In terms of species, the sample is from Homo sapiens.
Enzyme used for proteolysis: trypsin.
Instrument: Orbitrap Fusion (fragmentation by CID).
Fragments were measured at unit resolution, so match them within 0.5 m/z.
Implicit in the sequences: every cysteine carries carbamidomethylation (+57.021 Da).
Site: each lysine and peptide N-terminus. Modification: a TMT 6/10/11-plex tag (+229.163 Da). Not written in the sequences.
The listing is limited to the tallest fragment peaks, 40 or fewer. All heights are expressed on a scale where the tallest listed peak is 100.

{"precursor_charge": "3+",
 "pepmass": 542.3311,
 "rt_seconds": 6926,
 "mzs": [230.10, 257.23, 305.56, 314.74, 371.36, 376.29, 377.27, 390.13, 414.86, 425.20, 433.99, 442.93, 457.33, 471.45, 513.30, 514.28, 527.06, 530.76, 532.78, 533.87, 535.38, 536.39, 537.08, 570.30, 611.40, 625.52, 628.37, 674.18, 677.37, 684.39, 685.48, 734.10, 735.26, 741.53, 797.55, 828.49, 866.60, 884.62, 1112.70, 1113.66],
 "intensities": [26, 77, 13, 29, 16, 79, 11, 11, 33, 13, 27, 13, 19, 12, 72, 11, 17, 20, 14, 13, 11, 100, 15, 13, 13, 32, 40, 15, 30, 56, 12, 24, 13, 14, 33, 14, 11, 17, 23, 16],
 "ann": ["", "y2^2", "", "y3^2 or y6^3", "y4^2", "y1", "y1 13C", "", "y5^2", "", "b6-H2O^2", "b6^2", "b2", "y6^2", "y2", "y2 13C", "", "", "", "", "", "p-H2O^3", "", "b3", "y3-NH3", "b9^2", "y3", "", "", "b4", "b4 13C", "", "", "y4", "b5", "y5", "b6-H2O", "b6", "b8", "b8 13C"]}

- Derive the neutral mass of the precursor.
  Subtract 1.00728 from the m/z and multiply the result by 3: 1623.971 Da.

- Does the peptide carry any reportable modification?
  No reportable modification.

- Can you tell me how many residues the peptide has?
  Residues: 10.

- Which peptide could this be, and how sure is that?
  LNINISLDHK, probability 99%

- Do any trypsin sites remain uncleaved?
  No.